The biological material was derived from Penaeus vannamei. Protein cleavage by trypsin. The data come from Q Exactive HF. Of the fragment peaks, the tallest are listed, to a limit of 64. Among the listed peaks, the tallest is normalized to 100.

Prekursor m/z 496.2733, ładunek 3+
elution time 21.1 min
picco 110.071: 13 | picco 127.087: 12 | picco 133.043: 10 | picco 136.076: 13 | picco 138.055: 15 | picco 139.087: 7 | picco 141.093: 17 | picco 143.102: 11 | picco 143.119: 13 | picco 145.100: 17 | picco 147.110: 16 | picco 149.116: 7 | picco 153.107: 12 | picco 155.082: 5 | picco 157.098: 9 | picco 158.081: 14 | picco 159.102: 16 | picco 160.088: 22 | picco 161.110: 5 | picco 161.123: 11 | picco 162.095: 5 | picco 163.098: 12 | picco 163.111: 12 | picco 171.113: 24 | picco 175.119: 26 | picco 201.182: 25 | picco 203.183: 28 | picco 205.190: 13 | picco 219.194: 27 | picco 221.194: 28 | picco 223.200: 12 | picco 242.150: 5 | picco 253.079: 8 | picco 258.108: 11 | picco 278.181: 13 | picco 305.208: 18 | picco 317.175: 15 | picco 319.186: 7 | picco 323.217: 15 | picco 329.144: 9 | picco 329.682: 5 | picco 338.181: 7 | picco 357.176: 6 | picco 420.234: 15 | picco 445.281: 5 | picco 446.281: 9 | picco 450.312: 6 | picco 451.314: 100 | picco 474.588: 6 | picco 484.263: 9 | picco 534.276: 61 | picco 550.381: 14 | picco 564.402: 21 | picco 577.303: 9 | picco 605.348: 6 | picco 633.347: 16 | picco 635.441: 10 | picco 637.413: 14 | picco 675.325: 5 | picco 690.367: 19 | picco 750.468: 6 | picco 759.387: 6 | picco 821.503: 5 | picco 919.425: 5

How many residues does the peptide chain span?
It contains 8 residues.

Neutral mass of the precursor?
Multiplying (m/z − 1.00728) by 3 gives a neutral mass of 1485.798 Da.

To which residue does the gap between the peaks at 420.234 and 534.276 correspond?
Measured gap 114.042 versus residue mass 114.043: a match to asparagine (N).

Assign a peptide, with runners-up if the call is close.
[iTRAQ8plex]-DNVGC[Carbamidomethyl]SVK[iTRAQ8plex] (99%)

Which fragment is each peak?
y1 451.314 | y2 550.381 | y3 637.413 | b1 420.234 | b2 534.276 | b3 633.347 | b4 690.367 | a3 605.348 | imm. C(cam) 133.043 | tag ion 305.208

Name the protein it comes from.
RNA-directed DNA polymerase (C7M84_000821, A0A423TVE1), residues 1429 to 1436; the same sequence is also encoded elsewhere (other genes: 2).

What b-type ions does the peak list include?
b1, b2, b3 and b4.

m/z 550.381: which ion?
It is y2 at m/z 550.381: the last 2 residues (VK), charge 1+.

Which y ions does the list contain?
y1, y2 and y3.